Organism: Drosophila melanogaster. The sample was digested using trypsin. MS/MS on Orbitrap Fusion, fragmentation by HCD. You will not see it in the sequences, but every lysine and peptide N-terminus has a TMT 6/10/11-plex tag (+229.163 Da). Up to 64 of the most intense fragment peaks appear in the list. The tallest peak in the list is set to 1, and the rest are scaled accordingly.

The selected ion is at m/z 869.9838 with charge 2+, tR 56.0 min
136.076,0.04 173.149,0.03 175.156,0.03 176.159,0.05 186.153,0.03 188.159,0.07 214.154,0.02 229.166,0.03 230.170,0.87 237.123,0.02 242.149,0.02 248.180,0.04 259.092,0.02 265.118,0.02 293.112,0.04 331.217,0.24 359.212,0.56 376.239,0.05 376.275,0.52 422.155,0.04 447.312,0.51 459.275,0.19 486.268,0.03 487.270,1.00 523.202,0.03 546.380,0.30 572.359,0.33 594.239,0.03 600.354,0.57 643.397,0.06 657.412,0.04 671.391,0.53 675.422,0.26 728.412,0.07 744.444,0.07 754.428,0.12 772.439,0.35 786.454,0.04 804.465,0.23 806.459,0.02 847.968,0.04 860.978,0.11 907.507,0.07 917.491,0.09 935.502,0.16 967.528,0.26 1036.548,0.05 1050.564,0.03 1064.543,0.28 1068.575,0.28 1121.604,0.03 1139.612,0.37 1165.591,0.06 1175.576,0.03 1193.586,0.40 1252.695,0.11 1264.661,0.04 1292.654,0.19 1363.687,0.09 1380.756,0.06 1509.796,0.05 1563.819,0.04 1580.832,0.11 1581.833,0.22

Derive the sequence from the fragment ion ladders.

In neutral form, the 2+ precursor at m/z 869.9838 has a mass of 1737.953 Da.

Reading the y ions from the C-terminus, with water plus a proton (19.018) as the start:
y1 376.275: +357.257 = K(+229.16)
y2 447.312: +71.037 = A
y3 546.380: +99.068 = V
y4 675.422: +129.042 = E
y5 804.465: +129.043 = E
y6 967.528: +163.063 = Y
y7 1068.575: +101.047 = T
y8 1139.612: +71.037 = A
y9 1252.695: +113.083 = L/I
y10 1380.756: +128.061 = Q
From the last y ion up to MH+: 358.20 = E with the terminal +229.16

b series, reading in from the N-terminus, initial value a proton (1.007):
b1 359.212: +358.205 = E with the terminal +229.16
b2 487.270: +128.058 = Q
b3 600.354: +113.084 = L/I
b4 671.391: +71.037 = A
b5 772.439: +101.048 = T
b6 935.502: +163.063 = Y
b7 1064.543: +129.041 = E
b8 1193.586: +129.043 = E
b9 1292.654: +99.068 = V
b10 1363.687: +71.033 = A
Last b ion to MH+ minus water: 357.26 = K(+229.16)

For the matched peptide, EQIATYEEVAK, the calculated mass is 1737.955 Da. Telling L from I takes more than these masses.

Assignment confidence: secure, 99%
Peak labels:
  136.076 immonium Y
  214.154 int QI-CO
  230.170 whole tag
  237.123 int TY-CO
  242.149 int QI
  259.092 int EE
  265.118 int TY
  293.112 int YE
  331.217 a_1
  359.212 b_1
  376.275 y_1
  422.155 int YEE
  447.312 y_2
  459.275 a_2
  487.270 b_2
  523.202 int TYEE
  546.380 y_3
  572.359 a_3
  600.354 b_3
  643.397 a_4
  657.412 y_4-H2O
  671.391 b_4
  675.422 y_4
  744.444 a_5
  754.428 b_5-H2O
  772.439 b_5
  786.454 y_5-H2O
  804.465 y_5
  860.978 p-H2O 2+
  907.507 a_6
  917.491 b_6-H2O
  935.502 b_6
  967.528 y_6
  1036.548 a_7
  1050.564 y_7-H2O
  1064.543 b_7
  1068.575 y_7
  1121.604 y_8-H2O
  1139.612 y_8
  1165.591 a_8
  1175.576 b_8-H2O
  1193.586 b_8
  1252.695 y_9
  1264.661 a_9
  1292.654 b_9
  1363.687 b_10
  1380.756 y_10